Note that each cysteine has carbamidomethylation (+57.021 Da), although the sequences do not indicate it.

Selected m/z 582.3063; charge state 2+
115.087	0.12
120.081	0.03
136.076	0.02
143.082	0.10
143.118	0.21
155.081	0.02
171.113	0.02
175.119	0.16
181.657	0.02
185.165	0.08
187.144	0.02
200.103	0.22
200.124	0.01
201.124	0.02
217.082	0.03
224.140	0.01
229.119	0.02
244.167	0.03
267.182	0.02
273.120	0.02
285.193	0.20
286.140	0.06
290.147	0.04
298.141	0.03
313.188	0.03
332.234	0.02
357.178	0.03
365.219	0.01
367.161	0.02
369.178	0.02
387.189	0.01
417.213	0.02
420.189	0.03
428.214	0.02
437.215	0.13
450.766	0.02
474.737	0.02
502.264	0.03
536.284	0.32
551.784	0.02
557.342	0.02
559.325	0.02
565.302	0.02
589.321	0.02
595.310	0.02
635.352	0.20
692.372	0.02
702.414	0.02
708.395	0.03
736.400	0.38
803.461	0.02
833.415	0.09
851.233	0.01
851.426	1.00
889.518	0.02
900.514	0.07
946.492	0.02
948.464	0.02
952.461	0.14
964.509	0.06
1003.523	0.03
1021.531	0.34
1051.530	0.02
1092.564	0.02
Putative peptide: AAGIDTVVFDR (0.99)
Modified residues: none; Calculated mass: 1162.5982 Da; Intensity explained: 83%; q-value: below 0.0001; Protein match: Large ribosomal subunit protein uL18 (rplR, P9WHD1); Residues: 89-99; Observed mass: 1162.598 Da; Stretches of unproven order: none
Explained peaks: 115.087 (a_2+) | 120.081 (immonium F) | 143.082 (b_2+) | 143.118 (int. GI-CO) | 171.113 (int. GI) | 175.119 (y_1+) | 200.103 (b_3+) | 201.124 (int. TV) | 217.082 (int. DT) | 229.119 (int. ID) | 273.120 (y_2-NH3+) | 285.193 (a_4+) | 286.140 (int. GID) | 290.147 (y_2+) | 313.188 (b_4+) | 357.178 (int. AGID) | 387.189 (int. GIDT) | 417.213 (y_7-H2O++) | 420.189 (y_3-NH3+) | 428.214 (b_5+) | 437.215 (y_3+) | 502.264 (y_9-H2O++) | 536.284 (y_4+) | 635.352 (y_5+) | 736.400 (y_6+) | 833.415 (y_7-H2O+) | 851.426 (y_7+) | 946.492 (y_8-H2O+) | 964.509 (y_8+) | 1003.523 (y_9-H2O+) | 1021.531 (y_9+) | 1092.564 (y_10+)

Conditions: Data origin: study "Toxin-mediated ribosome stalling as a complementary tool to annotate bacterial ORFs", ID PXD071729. Species: Mycobacterium tuberculosis H37Rv. Protease for the digest: trypsin. Instrument used: Orbitrap Eclipse.